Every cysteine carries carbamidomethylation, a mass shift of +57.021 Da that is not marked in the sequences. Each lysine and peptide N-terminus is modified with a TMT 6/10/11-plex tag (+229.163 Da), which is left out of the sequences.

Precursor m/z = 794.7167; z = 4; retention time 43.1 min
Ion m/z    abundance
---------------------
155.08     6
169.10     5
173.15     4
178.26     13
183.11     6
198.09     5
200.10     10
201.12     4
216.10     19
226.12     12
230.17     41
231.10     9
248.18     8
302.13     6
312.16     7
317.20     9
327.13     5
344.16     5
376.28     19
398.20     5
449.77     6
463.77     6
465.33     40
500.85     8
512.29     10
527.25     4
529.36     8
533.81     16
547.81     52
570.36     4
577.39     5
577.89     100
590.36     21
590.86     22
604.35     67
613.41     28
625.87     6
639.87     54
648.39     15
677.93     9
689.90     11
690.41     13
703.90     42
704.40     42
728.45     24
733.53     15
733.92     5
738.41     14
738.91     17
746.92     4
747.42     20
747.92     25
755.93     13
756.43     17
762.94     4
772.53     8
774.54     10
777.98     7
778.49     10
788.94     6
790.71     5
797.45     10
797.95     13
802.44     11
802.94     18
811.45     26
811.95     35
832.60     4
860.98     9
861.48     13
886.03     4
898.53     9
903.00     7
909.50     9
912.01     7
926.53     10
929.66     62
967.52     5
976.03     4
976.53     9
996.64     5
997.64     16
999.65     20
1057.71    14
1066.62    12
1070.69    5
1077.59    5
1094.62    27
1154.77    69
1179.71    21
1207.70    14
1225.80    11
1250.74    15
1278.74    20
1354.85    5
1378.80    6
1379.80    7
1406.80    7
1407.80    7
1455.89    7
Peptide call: SPRPTSAPAIAQSQVTEAPGAPVKK (very high)
Formula: C132[13C]12H242N35[15N]3O41; Mass error: +1.4 ppm; Explained intensity: 79%; Bond coverage: 20 of 24; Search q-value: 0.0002; Observed mass: 3174.838 Da; Stretches of unproven order: P2-R3, P4-A7
Fragment annotation: y1 376.28, y2 733.53, y3 832.60, y4 929.66, y4^2 465.33, y5^2 500.85, y6 1057.71, y6^2 529.36, y7 1154.77, y7^2 577.89, y8 1225.80, y8^2 613.41, y9 1354.85, y9^2 677.93, y10 1455.89, y10^2 728.45, y11^2 777.98, b1 317.20, b3 570.36, b7 926.53, b7^2 463.77, b8^2 512.29, b9 1094.62, b9^2 547.81, b10 1207.70, b10^2 604.35, b11 1278.74, b11^2 639.87, b12 1406.80, b12^2 703.90, b13^2 747.42, b14^2 811.45, b15^2 860.98, b17^2 976.03, b7-17 909.50, b9-17 1077.59, b13-18^2 738.41, b14-18^2 802.44, b14-17^2 802.94, b16-17^2 903.00, a7 898.53, a9 1066.62, a10 1179.71, a11 1250.74, a12 1378.80, int PG 155.08, int AP 169.10, int VT-18 183.11, int QS-18 198.09, int AQ 200.10, int VT 201.12, int QS 216.10, int APG 226.12, int TE 231.10, int TEA 302.13, int QSQ 344.16, tag ion 230.17, b12^2 M+1 704.40, b13-18^2 M+1 738.91, b13^2 M+1 747.92, y11^2 M+1 778.49, b14^2 M+1 811.95, b15^2 M+1 861.48, b17^2 M+1 976.53, a12 M+1 1379.80, b12 M+1 1407.80

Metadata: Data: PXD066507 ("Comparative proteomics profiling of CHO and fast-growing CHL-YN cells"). Organism of origin: Cricetulus griseus. Conditions of this sample: tmt channels: CHO-K1-IgG cells, CHL-YN-IgG cells, lung tissue (triplicates); fraction: 12. Digestion of the proteins employed trypsin. Instrument used: Orbitrap Fusion Lumos. Fragmentation used: HCD.